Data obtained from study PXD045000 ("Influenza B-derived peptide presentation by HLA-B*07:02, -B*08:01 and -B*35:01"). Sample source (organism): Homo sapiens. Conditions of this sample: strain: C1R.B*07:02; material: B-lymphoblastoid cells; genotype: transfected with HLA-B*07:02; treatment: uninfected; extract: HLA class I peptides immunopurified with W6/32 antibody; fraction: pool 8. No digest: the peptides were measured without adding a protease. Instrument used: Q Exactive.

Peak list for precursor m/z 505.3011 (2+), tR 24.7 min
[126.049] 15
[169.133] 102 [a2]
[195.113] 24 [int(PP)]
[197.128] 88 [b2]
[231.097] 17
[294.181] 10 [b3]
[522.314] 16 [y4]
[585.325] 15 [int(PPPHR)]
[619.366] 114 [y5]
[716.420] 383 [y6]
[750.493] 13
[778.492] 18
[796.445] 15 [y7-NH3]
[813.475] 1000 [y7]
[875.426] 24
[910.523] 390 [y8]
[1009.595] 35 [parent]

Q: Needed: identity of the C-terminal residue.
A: Leucine or isoleucine, written L/I.

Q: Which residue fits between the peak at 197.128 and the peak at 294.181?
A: The separation is 97.053, consistent with proline (P) at residue mass 97.053.

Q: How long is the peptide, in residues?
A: It contains 9 residues.

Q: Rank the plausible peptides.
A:
  VPPPPHRPL (99%)

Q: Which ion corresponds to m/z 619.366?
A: Peak m/z 619.366 -> y5: the last 5 residues (PHRPL), charge 1+.

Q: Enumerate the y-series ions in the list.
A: y4, y5, y6, y7 and y8.